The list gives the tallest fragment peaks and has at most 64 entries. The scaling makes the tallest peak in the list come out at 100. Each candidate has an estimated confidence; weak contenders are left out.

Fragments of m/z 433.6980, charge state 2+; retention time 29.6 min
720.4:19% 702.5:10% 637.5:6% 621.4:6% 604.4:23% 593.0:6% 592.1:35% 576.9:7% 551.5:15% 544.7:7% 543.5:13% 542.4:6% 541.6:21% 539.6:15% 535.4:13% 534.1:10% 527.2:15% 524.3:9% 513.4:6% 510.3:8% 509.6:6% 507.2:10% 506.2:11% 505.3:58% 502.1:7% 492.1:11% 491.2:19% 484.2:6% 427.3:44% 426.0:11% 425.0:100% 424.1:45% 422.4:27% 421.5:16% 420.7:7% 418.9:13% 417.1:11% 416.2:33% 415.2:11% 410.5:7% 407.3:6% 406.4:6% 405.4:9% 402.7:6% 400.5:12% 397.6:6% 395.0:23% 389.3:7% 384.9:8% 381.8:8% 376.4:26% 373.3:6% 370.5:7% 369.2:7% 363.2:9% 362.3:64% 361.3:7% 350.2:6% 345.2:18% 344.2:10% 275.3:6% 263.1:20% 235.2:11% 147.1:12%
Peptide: DFLESQQ
Match probability: 95%
Calculated mass: 865.3818 Da
Error: -0.4 ppm
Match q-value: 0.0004
Source protein: Cochlin (Coch, Q62507)
Protein's organism: Mus musculus
Explained peaks:
m/z 147.1: y1 +Q
m/z 275.3: y2 +Q
m/z 362.3: y3 +S
m/z 491.2: y4 +E
m/z 604.4: y5 +L
m/z 263.1: b2 +DF
m/z 376.4: b3 +L
m/z 505.3: b4 +E
m/z 592.1: b5 +S
m/z 720.4: b6 +Q
m/z 344.2: y3-H2O
m/z 345.2: y3-NH3
m/z 235.2: a2
m/z 425.0: parent-H2O^2
m/z 363.2: y3 M+1
m/z 506.2: b4 M+1
m/z 593.0: b5 M+1

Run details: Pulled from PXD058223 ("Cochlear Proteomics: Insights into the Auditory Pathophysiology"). Derived from Mus musculus. Recorded for this sample: strain: BALB/c; material: cochlea. Digestion of the proteins employed trypsin. The peptide ions were fragmented by CID; the mass spectrometer was LTQ Orbitrap Velos. Fragment m/z values are accurate only to about 0.5.